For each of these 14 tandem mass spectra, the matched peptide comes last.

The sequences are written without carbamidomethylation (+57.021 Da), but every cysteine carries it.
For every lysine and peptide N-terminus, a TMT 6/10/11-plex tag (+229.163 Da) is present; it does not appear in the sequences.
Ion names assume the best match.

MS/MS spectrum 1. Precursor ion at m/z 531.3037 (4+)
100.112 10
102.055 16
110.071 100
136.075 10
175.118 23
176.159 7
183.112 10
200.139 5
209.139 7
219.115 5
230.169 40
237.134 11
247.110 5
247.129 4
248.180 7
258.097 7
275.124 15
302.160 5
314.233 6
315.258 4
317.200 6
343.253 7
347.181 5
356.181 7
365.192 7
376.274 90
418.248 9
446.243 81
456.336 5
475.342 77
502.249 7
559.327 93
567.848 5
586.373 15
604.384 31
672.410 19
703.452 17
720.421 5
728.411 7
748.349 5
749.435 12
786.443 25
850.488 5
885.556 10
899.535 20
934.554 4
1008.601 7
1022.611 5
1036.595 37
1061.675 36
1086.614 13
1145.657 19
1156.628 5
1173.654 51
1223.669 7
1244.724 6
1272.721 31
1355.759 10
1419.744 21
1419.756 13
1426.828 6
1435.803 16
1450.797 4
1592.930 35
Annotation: y(1) +K 376.27, y(2) +V 475.34, y(3) +E 604.38, y(4) +V 703.45, y(5) +M(ox) 850.49, y(7) +HV 1086.61, y(8) +H 1223.67, y(10) +NI 1450.80, b(1) +S 317.20, b(2) +E 446.24, b(3) +L 559.33, b(4) +I 672.41, b(6) +NI 899.54, b(7) +H 1036.60, b(8) +H 1173.65, b(9) +V 1272.72, b(10) +M(ox) 1419.76, y(3)-H2O 586.37, y(6)-CH4SO 885.56, y(7)-CH4SO 1022.61, b(8)-NH3 1156.63, b(10)-CH4SO 1355.76, a(2) 418.25, a(7) 1008.60, a(8) 1145.66, a(9) 1244.72, internal-HV-CO 209.14, internal-VM(ox)-CO 219.12, internal-HV 237.13, internal-VM(ox) 247.11, internal-HH-CO 247.13, internal-HH 275.12, internal-NIH 365.19, internal-NIHH 502.25, immonium E 102.06, immonium H 110.07, intact tag 230.17
Top candidate: SELINIHHVM(ox)VEVK
Posterior probability: 0.90

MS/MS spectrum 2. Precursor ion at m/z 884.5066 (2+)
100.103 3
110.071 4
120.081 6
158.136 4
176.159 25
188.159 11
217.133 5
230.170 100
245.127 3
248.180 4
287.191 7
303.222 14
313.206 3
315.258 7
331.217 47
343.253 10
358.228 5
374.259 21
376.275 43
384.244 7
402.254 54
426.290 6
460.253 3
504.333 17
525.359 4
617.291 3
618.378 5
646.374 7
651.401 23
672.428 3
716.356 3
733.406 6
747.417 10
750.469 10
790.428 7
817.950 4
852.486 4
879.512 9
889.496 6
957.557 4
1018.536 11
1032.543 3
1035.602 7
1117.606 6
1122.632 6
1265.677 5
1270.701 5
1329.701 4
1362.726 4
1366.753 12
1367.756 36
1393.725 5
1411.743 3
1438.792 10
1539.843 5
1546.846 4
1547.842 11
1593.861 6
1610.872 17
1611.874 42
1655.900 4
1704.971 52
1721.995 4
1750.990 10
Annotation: y(1) +K 376.28, y(2) +Q 504.33, y(3) +F 651.40, y(4) +V 750.47, y(5) +E 879.51, y(7) +GV 1035.60, y(8) +S 1122.63, y(10) +PF 1366.75, b(1) +T 331.22, b(2) +A 402.25, b(4) +PF 646.37, b(5) +S 733.41, b(6) +G 790.43, b(7) +V 889.50, b(8) +E 1018.54, b(9) +V 1117.61, b(2)-H2O 384.24, a(1) 303.22, a(2) 374.26, a(4) 618.38, internal-PF-CO 217.13, internal-PF 245.13, internal-PFSGVE 617.29, immonium F 120.08, intact tag 230.17
Top candidate: TAPFSGVEVFQK
Posterior probability: 0.99

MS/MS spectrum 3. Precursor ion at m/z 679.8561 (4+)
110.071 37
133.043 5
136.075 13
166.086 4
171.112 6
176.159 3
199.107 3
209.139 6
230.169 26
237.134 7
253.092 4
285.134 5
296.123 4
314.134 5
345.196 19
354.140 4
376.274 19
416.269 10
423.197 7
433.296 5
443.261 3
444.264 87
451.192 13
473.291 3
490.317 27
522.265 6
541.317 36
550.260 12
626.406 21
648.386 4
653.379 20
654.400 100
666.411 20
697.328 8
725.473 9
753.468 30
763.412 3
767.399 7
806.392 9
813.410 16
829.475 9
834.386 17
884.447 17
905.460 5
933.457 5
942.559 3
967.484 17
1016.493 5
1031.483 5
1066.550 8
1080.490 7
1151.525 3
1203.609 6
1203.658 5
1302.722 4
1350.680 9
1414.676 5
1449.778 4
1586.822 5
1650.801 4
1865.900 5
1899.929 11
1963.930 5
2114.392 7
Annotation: y(1) +K 376.27, y(2) +N 490.32, y(3) +Y 653.38, y(4) +C 813.41, y(5) +A 884.45, y(6) +M(ox) 1031.48, y(9) +FHV 1414.68, y(11) +HV 1650.80, y(14) +PTD 1963.93, b(1) +D 345.20, b(2) +V 444.26, b(3) +P 541.32, b(4) +L 654.40, b(5) +V 753.47, b(9) 1203.66, b(10) +V 1302.72, b(11) +F 1449.78, y(2)-NH3 473.29, y(6)-CH4SO 967.48, y(7)-CH4SO 1066.55, y(8)-CH4SO 1203.61, y(9)-CH4SO 1350.68, y(14)-CH4SO 1899.93, a(2) 416.27, a(4) 626.41, a(5) 725.47, internal-PT-CO 171.11, internal-PT 199.11, internal-HV-CO 209.14, internal-HV 237.13, internal-DH 253.09, internal-FH 285.13, internal-PTD-H2O 296.12, internal-PTD 314.13, internal-TDH 354.14, internal-PTDH 451.19, internal-PTDHV 550.26, internal-PTDHVF 697.33, immonium H 110.07, immonium C(cam) 133.04, immonium Y 136.08, intact tag 230.17
Top candidate: DVPLVPTDHVFHVM(ox)ACYNK
Posterior probability: 0.99

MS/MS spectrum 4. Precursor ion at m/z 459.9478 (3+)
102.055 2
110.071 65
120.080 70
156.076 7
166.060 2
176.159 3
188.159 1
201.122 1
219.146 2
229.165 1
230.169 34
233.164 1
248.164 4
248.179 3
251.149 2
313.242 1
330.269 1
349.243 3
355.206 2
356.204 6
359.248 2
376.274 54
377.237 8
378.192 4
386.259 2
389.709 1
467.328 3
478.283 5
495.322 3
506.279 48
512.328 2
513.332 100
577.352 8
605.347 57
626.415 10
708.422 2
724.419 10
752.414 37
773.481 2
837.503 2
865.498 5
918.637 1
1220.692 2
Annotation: y(1) +K 376.27, y(2) +H 513.33, y(3) +I 626.42, y(4) +F 773.48, b(1) +F 377.24, b(2) +E 506.28, b(3) +V 605.35, b(4) +F 752.41, b(5) +I 865.50, y(1)-NH3 359.25, y(2)-H2O 495.32, a(1) 349.24, a(2) 478.28, a(3) 577.35, a(4) 724.42, a(5) 837.50, internal-IH 251.15, immonium E 102.06, immonium H 110.07, immonium F 120.08, intact tag 230.17
Top candidate: FEVFIHK
Posterior probability: 0.99

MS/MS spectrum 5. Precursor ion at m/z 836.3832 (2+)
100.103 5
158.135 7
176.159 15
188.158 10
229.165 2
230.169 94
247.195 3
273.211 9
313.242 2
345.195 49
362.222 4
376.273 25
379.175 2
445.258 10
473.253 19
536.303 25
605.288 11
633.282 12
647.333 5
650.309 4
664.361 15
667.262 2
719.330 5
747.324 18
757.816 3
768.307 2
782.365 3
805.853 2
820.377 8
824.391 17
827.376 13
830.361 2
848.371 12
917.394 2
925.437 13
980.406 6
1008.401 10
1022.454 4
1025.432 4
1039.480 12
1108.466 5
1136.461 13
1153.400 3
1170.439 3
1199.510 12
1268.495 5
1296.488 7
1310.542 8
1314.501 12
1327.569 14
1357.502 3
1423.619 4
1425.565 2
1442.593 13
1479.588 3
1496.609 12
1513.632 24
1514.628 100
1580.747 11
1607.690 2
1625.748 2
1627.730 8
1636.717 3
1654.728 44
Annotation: y(1) +K 376.27, y(2) +C 536.30, y(3) +Q 664.36, y(4) +C 824.39, y(5) +T 925.44, y(6) +N 1039.48, y(7) +C 1199.51, y(8) +Q 1327.57, b(1) +D 345.20, b(2) +Q 473.25, b(3) +C 633.28, b(4) +N 747.32, b(5) +T 848.37, b(6) +C 1008.40, b(7) +Q 1136.46, b(8) +C 1296.49, y(3)-NH3 647.33, y(6)-NH3 1022.45, y(8)-NH3 1310.54, b(5)-H2O 830.36, a(2) 445.26, a(3) 605.29, a(4) 719.33, a(5) 820.38, a(6) 980.41, a(7) 1108.47, a(8) 1268.50, precursor-H2O++ 827.38, intact tag 230.17
Top candidate: DQCNTCQCK
Posterior probability: 0.99

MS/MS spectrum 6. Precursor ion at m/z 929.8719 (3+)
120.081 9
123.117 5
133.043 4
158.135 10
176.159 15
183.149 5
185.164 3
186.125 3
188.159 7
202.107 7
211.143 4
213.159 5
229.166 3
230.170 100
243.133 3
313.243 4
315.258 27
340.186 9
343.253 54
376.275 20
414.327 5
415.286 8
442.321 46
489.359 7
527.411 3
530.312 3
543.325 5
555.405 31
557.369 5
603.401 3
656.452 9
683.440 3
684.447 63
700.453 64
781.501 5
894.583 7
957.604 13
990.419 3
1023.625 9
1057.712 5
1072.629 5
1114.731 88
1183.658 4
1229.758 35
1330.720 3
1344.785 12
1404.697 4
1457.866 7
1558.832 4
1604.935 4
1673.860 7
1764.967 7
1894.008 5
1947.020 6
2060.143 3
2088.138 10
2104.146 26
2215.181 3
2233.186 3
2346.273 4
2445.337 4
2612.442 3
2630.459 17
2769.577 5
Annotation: y(1) +K 376.28, y(2) +L 489.36, y(3) +N 603.40, y(4) +P 700.45, y(5) +K 1057.71, y(6) +G 1114.73, y(7) +D 1229.76, y(8) +D 1344.79, y(9) +L 1457.87, y(10) +F 1604.94, y(11) +C 1764.97, y(12) +E 1894.01, y(14) +PL 2104.15, y(15) +E 2233.19, y(16) +L 2346.27, y(17) +V 2445.34, b(1) +I 343.25, b(2) +V 442.32, b(3) +L 555.41, b(4) +E 684.45, b(5) +P 781.50, b(6) +L 894.58, b(7) +E 1023.63, b(8) +C 1183.66, b(9) +F 1330.72, b(11) +LD 1558.83, b(12) +D 1673.86, b(14) +GK 2088.14, y(15)-H2O 2215.18, a(1) 315.26, a(2) 414.33, a(3) 527.41, a(4) 656.45, a(14) 2060.14, internal-PL-CO 183.15, internal-VL-CO 185.16, internal-PL 211.14, internal-VL 213.16, internal-LE 243.13, internal-LEP 340.19, internal-GK 415.29, internal-DGK 530.31, immonium F 120.08, immonium C(cam) 133.04, intact tag 230.17
Top candidate: IVLEPLECFLDDGKPNLK
Posterior probability: 0.99

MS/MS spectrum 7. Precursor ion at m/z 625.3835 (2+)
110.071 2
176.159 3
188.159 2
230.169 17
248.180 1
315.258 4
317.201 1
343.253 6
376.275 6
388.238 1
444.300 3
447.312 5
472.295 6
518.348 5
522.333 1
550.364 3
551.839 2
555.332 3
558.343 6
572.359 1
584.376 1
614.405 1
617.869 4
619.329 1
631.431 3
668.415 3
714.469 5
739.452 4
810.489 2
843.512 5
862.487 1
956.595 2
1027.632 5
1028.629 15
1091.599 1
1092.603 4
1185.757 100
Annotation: y(1) +K 376.28, y(2) +A 447.31, y(3) +A 518.35, y(4) +L 631.43, b(1) +L 343.25, b(2) +E 472.30, b(3) +M(ox) 619.33, y(4)-NH3 614.41, y(5)-CH4SO 714.47, y(6)-CH4SO 843.51, b(3)-CH4SO 555.33, b(4)-CH4SO 668.42, b(5)-CH4SO 739.45, b(6)-CH4SO 810.49, a(1) 315.26, a(2) 444.30, intact tag 230.17
Top candidate: LEM(ox)LAAK
Posterior probability: 0.99

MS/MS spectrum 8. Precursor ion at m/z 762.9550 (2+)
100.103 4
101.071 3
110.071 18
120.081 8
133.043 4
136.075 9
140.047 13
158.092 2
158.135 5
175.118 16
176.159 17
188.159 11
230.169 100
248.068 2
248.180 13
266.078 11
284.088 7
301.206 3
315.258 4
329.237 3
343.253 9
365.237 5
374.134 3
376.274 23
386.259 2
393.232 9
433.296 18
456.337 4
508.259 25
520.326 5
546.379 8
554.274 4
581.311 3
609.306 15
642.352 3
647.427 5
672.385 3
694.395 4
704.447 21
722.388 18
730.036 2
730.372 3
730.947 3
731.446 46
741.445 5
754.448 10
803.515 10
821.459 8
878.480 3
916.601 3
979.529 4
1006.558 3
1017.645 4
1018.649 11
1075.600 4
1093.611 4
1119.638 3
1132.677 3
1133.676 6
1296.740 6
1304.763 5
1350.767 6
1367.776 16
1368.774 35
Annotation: y(1) +K 376.27, y(2) +G 433.30, y(3) +I 546.38, y(4) +T 647.43, y(5) +G 704.45, y(6) +V 803.52, y(7) +L 916.60, y(8) +T 1017.65, y(9) +D 1132.68, b(1) +Y 393.23, b(2) +D 508.26, b(3) +T 609.31, b(4) +L 722.39, b(5) +V 821.46, b(6) +G 878.48, b(7) +T 979.53, a(1) 365.24, a(3) 581.31, a(4) 694.40, immonium Y 136.08, intact tag 230.17
Top candidate: YDTLVGTIGK
Posterior probability: 0.99

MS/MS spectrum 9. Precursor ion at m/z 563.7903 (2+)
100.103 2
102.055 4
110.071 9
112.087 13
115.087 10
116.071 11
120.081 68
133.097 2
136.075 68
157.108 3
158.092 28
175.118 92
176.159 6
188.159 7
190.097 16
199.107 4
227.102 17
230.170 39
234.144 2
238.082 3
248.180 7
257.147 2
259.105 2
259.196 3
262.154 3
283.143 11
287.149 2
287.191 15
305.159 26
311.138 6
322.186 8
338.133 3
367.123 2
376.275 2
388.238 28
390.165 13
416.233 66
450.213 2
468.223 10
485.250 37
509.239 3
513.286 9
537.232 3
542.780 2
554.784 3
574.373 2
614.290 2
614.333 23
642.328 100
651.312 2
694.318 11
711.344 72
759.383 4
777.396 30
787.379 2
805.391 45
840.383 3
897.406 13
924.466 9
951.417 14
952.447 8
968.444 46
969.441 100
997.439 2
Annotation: y(1) +R 175.12, y(2) +F 322.19, y(3) +Y 485.25, y(4) +E 614.29, y(5) +P 711.34, y(6) +E 840.38, b(1) +G 287.19, b(2) +E 416.23, b(3) +P 513.29, b(4) +E 642.33, b(5) +Y 805.39, y(1)-H2O 157.11, y(1)-NH3 158.09, y(2)-NH3 305.16, y(3)-NH3 468.22, y(5)-NH3 694.32, b(5)-H2O 787.38, a(1) 259.20, a(2) 388.24, a(4) 614.33, a(5) 777.40, precursor-H2O++ 554.78, internal-EP-CO 199.11, internal-EP 227.10, internal-YF-CO 283.14, internal-YF 311.14, internal-PEY 390.17, internal-PEYF 537.23, immonium E 102.06, immonium R-NH3 112.09, immonium F 120.08, immonium Y 136.08, intact tag 230.17
Top candidate: GEPEYFR
Posterior probability: 0.99

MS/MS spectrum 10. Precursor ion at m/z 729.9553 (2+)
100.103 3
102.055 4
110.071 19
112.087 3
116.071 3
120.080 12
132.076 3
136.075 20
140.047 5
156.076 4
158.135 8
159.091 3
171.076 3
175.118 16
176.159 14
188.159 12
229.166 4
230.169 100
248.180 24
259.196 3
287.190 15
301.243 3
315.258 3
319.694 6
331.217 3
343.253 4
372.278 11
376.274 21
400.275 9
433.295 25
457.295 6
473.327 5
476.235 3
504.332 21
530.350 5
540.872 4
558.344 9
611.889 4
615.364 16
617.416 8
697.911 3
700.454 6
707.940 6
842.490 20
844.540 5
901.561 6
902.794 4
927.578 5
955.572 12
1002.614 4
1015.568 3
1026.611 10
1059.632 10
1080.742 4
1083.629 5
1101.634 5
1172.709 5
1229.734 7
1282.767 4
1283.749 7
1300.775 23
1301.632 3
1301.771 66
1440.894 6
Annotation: y(1) +K 376.27, y(2) +G 433.30, y(3) +A 504.33, y(4) +L 617.42, y(6) +IN 844.54, y(7) +G 901.56, y(8) +T 1002.61, y(9) +G 1059.63, y(10) +L 1172.71, b(1) +G 287.19, b(2) +L 400.28, b(3) +G 457.30, b(4) +T 558.34, b(5) +G 615.36, b(7) +IN 842.49, b(8) +L 955.57, b(9) +A 1026.61, b(10) +G 1083.63, a(1) 259.20, a(2) 372.28, a(4) 530.35, a(8) 927.58, intact tag 230.17
Top candidate: GLGTGINLAGK
Posterior probability: 0.99

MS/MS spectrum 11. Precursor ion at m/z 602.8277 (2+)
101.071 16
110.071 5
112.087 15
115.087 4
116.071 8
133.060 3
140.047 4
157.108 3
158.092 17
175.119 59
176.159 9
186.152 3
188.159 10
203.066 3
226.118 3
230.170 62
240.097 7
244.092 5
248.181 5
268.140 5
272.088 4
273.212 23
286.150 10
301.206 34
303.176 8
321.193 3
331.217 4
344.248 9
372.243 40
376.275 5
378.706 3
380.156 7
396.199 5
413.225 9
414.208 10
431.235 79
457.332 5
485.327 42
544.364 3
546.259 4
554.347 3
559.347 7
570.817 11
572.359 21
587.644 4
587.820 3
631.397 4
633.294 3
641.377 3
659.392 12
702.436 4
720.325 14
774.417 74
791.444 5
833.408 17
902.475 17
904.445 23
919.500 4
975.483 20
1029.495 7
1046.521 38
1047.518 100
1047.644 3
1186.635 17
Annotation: y(1) +R 175.12, y(2) +Q 303.18, y(3) +Q 431.24, y(4) +D 546.26, y(5) +S 633.29, y(6) +S 720.33, y(7) +I 833.41, y(8) +A 904.45, b(1) +A 301.21, b(2) +A 372.24, b(3) +I 485.33, b(4) +S 572.36, b(5) +S 659.39, b(6) +D 774.42, b(7) +Q 902.48, y(1)-H2O 157.11, y(1)-NH3 158.09, y(2)-NH3 286.15, y(3)-H2O 413.23, y(3)-NH3 414.21, b(4)-H2O 554.35, b(5)-H2O 641.38, a(1) 273.21, a(2) 344.25, a(3) 457.33, a(4) 544.36, a(5) 631.40, internal-SD 203.07, internal-DQ 244.09, immonium Q 101.07, immonium R-NH3 112.09, intact tag 230.17
Top candidate: AAISSDQQR
Posterior probability: 0.99

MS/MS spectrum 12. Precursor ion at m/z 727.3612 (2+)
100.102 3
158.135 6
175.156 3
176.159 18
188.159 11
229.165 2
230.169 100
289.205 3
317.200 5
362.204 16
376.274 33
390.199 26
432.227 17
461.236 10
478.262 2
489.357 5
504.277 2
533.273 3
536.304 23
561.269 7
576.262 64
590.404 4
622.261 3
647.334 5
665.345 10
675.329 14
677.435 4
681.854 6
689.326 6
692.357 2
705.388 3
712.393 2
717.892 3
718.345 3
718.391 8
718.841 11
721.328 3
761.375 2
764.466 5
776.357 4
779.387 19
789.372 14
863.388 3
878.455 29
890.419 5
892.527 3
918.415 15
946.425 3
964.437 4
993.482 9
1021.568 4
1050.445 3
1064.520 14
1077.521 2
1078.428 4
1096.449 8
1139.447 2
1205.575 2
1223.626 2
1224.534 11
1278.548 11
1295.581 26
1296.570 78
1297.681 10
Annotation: y(1) +K 376.27, y(2) +C 536.30, y(3) +E 665.35, y(4) +N 779.39, y(5) +V 878.46, y(6) +D 993.48, y(7) +A 1064.52, b(1) +C 390.20, b(2) +A 461.24, b(3) +D 576.26, b(4) +V 675.33, b(5) +N 789.37, b(6) +E 918.42, y(3)-H2O 647.33, y(4)-H2O 761.38, a(1) 362.20, a(6) 890.42, precursor-NH3++ 718.84, intact tag 230.17
Top candidate: CADVNECK
Posterior probability: 0.99

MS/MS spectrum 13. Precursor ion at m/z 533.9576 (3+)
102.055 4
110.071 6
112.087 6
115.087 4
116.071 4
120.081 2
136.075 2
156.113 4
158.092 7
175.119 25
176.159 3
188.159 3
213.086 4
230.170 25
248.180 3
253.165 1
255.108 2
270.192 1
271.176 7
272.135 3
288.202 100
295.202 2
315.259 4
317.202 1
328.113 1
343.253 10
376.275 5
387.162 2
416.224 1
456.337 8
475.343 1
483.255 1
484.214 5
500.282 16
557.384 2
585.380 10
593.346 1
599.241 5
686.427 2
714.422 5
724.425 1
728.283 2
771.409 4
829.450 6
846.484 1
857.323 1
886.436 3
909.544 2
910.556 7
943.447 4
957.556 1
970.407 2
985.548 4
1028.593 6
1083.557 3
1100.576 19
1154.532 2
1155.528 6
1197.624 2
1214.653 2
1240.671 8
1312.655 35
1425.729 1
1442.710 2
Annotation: y(1) +R 175.12, y(2) +L 288.20, y(4) +PD 500.28, y(6) +RD 771.41, y(7) +D 886.44, b(1) +L 343.25, b(2) +L 456.34, b(3) +E 585.38, b(4) +E 714.42, b(5) +D 829.45, b(6) +R 985.55, b(7) +D 1100.58, b(8) +P 1197.62, b(9) +D 1312.66, b(10) +L 1425.73, y(1)-NH3 158.09, y(2)-H2O 270.19, y(2)-NH3 271.18, y(4)-NH3 483.26, b(7)-NH3 1083.56, a(1) 315.26, a(3) 557.38, a(4) 686.43, a(6) 957.56, internal-DP 213.09, internal-DR 272.14, internal-DPD 328.11, internal-DRD 387.16, internal-DRDP 484.21, immonium E 102.06, immonium R-NH3 112.09, intact tag 230.17
Top candidate: LLEEDRDPDLR
Posterior probability: 0.99

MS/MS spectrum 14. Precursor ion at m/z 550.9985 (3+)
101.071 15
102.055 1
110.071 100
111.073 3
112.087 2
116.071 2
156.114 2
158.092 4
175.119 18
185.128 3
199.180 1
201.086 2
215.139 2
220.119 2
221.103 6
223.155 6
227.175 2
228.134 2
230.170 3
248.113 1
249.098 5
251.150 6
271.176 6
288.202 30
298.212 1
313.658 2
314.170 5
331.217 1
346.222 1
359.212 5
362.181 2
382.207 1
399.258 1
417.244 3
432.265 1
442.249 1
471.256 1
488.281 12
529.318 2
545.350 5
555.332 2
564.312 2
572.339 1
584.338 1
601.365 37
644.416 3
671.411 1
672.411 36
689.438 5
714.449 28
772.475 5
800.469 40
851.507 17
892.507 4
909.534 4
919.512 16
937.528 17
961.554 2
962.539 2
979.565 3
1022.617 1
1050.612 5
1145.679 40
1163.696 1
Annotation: y(1) +R 175.12, y(2) +I 288.20, y(3) +E 417.24, y(4) +A 488.28, y(5) +L 601.37, y(6) +L 714.45, y(7) +H 851.51, y(8) +Q 979.57, b(1) +E 359.21, b(4) +TLV 672.41, b(5) +Q 800.47, b(6) +H 937.53, b(7) +L 1050.61, b(8) +L 1163.70, y(1)-NH3 158.09, y(2)-NH3 271.18, y(4)-NH3 471.26, y(5)-NH3 584.34, y(8)-H2O 961.55, y(8)-NH3 962.54, b(2)-H2O 442.25, b(3)-H2O 555.33, b(6)-H2O 919.51, b(8)-H2O 1145.68, a(1) 331.22, a(2) 432.27, a(3) 545.35, a(4) 644.42, a(5) 772.48, a(6) 909.53, a(7) 1022.62, internal-LA 185.13, internal-LL-CO 199.18, internal-AE 201.09, internal-TL 215.14, internal-HL-CO 223.16, internal-LL 227.18, internal-VQ 228.13, internal-HL 251.15, internal-LLA 298.21, internal-LAE 314.17, immonium Q 101.07, immonium E 102.06, immonium H 110.07, immonium R-NH3 112.09, intact tag 230.17, immonium H 13C 111.07
Top candidate: ETLVQHLLAEIR
Posterior probability: 0.99

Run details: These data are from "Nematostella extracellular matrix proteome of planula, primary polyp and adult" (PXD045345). Sample organism: Nematostella vectensis. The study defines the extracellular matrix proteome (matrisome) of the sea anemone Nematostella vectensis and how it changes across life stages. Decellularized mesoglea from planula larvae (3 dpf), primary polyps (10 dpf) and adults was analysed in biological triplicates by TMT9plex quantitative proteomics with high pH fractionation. Digest: trypsin. Tandem mass spectra were obtained on Q Exactive.